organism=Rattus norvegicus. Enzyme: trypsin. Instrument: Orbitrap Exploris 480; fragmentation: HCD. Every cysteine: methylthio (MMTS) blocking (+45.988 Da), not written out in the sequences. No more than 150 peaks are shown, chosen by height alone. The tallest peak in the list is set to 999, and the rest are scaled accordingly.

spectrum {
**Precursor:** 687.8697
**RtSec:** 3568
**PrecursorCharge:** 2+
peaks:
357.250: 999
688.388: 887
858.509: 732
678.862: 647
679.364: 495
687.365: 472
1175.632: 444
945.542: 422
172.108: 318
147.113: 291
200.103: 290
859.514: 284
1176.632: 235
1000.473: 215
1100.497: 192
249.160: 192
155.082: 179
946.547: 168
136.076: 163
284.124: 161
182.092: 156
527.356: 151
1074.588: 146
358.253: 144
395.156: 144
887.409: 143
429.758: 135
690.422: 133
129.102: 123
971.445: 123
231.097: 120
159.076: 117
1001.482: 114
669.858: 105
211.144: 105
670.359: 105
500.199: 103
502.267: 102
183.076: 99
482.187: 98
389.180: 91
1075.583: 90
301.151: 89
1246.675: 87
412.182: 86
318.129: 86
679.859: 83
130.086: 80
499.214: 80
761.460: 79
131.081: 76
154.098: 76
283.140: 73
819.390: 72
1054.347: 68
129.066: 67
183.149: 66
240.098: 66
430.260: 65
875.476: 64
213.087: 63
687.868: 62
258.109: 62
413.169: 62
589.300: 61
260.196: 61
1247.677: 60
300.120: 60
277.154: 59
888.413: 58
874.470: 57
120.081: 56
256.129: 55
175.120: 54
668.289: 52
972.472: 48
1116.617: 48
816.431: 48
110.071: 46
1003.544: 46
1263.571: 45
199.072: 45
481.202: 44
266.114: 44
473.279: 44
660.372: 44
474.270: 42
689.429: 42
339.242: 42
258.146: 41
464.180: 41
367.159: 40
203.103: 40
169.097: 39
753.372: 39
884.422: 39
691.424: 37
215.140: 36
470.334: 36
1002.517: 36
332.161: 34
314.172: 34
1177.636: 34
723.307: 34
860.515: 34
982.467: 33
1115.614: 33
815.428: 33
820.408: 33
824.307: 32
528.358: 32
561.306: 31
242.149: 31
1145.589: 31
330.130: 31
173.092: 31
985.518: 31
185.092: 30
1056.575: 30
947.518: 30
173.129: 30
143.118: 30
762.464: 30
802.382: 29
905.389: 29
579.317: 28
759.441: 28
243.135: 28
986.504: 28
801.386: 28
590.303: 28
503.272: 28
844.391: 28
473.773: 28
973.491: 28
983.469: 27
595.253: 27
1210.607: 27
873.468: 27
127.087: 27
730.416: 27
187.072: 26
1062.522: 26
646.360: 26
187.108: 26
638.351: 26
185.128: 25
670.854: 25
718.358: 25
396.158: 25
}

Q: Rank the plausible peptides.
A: QATESPAYGIPLK
Confidence: 99%

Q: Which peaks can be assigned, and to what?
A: 129.102 is y1-H2O; 130.086 is y1-NH3; 136.076 is immonium Y; 147.113 is y1; 155.082 is internal AT-H2O; 169.097 is internal PA; 172.108 is a2; 173.092 is internal AT; 182.092 is b2-H2O; 183.076 is b2-NH3; 183.149 is internal IP-CO; 185.092 is internal SP; 200.103 is b2; 203.103 is internal TE-CO; 211.144 is internal IP; 213.087 is internal TE-H2O; 231.097 is internal TE; 256.129 is internal SPA; 260.196 is y2; 283.140 is b3-H2O; 284.124 is b3-NH3; 300.120 is internal TES-H2O; 301.151 is b3; 318.129 is internal TES; 332.161 is internal PAY; 339.242 is y3-H2O; 357.250 is y3; 358.253 is y3 isotope; 389.180 is internal PAYG; 412.182 is b4-H2O; 413.169 is b4-NH3; 429.758 is y8 2+; 430.260 is y8 2+ isotope; 470.334 is y4; 473.279 is y9 2+; 499.214 is b5-H2O; 500.199 is b5-NH3; 502.267 is internal PAYGI; 503.272 is internal PAYGI isotope; 527.356 is y5; 528.358 is y5 isotope; 579.317 is y11-H2O 2+; 668.289 is b7-NH3; 678.862 is prec-H2O 2+; 679.364 is prec-H2O 2+ isotope; 679.859 is prec-H2O 2+ 2nd isotope; 687.868 is prec 2+; 690.422 is y6; 691.424 is y6 isotope; 761.460 is y7; 762.464 is y7 isotope; 858.509 is y8; 859.514 is y8 isotope; 860.515 is y8 2nd isotope; 945.542 is y9; 946.547 is y9 isotope; 1000.473 is b10-H2O; 1001.482 is b10-H2O isotope; 1056.575 is y10-H2O; 1074.588 is y10; 1075.583 is y10 isotope; 1175.632 is y11; 1176.632 is y11 isotope; 1177.636 is y11 2nd isotope; 1210.607 is b12-H2O; 1246.675 is y12; 1247.677 is y12 isotope

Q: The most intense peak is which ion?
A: m/z 357.250 is assigned as y3, that is, the last 3 residues (PLK), charge 1+.

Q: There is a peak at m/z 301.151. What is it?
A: m/z 301.151 corresponds to b3, i.e. the first 3 residues (QAT), charge 1+.

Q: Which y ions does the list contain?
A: y1, y2, y3, y4, y5, y6, y7, y8, y9, y10, y11 and y12.

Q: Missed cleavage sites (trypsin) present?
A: No missed sites.